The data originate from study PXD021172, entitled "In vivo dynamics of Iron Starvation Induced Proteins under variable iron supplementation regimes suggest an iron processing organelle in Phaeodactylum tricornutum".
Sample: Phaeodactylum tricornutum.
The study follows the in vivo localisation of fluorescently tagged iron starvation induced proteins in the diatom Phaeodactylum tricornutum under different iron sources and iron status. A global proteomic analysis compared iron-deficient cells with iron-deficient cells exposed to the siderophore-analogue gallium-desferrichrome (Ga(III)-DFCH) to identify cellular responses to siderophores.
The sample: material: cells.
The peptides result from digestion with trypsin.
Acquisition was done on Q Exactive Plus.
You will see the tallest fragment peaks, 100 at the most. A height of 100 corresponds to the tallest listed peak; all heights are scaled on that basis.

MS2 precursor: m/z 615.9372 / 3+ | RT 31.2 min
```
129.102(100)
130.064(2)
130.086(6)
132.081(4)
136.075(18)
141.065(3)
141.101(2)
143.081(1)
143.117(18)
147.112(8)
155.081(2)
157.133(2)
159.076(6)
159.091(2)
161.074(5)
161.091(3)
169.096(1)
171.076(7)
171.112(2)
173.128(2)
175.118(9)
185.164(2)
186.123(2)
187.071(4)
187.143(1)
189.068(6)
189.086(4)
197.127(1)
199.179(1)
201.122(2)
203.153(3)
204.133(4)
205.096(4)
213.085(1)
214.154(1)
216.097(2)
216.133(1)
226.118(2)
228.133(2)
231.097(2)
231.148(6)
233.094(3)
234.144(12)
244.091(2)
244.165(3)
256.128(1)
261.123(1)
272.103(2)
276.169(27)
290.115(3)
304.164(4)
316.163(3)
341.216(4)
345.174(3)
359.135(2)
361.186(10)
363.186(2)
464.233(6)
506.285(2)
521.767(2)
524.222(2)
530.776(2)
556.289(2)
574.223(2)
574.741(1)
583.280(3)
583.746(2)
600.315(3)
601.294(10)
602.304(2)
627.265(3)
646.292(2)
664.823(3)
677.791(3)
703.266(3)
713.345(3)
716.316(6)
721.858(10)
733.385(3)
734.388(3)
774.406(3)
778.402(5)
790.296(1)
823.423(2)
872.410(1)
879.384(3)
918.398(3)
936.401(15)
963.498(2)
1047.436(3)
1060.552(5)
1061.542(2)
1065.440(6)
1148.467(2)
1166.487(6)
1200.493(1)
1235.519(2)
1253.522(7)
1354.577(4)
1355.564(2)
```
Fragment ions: 129.102 is a1; 276.169 is a2; 136.075 is Y immonium; 936.401 is y8; 234.144 is y2; 361.186 is b3; 601.294 is y5; 147.112 is y1; 1253.522 is y11; 171.076 is internal-TS-H2O; 1065.440 is y9; 130.086 is y1-NH3; 716.316 is y6; 464.233 is y4; 189.068 is internal-GM; 1166.487 is y10; 159.076 is internal-EG-CO; 161.074 is internal-GM-CO; 304.164 is b2; 205.096 is internal-FG; 1354.577 is y12; 189.086 is internal-TS; 187.071 is internal-EG; 290.115 is internal-GMT; 345.174 is y3-H2O; 1047.436 is y9-H2O; 879.384 is y7; 918.398 is y8-H2O; 627.265 is y11(2+); 161.091 is internal-TS-CO; 583.280 is y5-H2O; 233.094 is internal-MT; 677.791 is y12(2+); 363.186 is y3; 231.097 is internal-TE; 1235.519 is y11-H2O; 1148.467 is y10-H2O; 272.103 is internal-GMT-H2O; 583.746 is y10(2+); 524.222 is y9-H2O(2+); 216.133 is y2-H2O; 574.741 is y10-H2O(2+); 213.085 is internal-TE-H2O
Top candidate: [Carbamidomethyl]-VFGMTSTEGYDHTESK
Conf.: 0.70